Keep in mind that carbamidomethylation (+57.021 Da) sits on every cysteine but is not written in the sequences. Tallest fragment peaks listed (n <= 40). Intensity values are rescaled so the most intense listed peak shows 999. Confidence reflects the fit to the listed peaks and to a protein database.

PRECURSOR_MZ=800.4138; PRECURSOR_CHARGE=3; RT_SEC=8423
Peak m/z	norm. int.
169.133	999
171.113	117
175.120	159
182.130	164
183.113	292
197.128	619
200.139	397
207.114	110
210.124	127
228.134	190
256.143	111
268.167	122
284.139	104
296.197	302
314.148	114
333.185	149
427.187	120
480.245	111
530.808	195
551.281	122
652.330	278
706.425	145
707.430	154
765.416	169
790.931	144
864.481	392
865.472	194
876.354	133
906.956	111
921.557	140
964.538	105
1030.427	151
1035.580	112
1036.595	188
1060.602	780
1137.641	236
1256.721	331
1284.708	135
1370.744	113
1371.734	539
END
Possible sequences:
#1 NAQTQGM(ox)EPGLPVPVVITAFADK: fairly high
Formula: C106H171N27O34S
Precursor error: -0.3 ppm
Explained intensity: 35%
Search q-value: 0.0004
Taxon: Cupriavidus metallidurans
Observed mass: 2398.220 Da
Order not shown by the fragments: N1-Q3, T4-E8, P9-G10, P12-V13, P14-V15, F20-K23
Fragment ions: 480.245 = y4 | 551.281 = y5 +A | 652.330 = y6 +T | 765.416 = y7 +I | 864.481 = y8 +V | 1060.602 = y10 +PV | 530.808 = y10²⁺ | 1256.721 = y12 +PV | 314.148 = b3 +NAQ | 876.354 = b8 | 1030.427 = b10 +PG | 268.167 = internal-PGL | 296.197 = internal-VPV

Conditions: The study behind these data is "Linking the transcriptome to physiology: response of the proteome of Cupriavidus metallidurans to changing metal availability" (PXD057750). Origin (species): Cupriavidus metallidurans CH34. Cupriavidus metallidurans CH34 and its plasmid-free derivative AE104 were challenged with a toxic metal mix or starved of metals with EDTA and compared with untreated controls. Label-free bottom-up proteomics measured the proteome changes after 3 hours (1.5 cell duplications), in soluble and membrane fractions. The proteins were cleaved with trypsin. Instrument used: Orbitrap Exploris 480. Fragmentation used: HCD.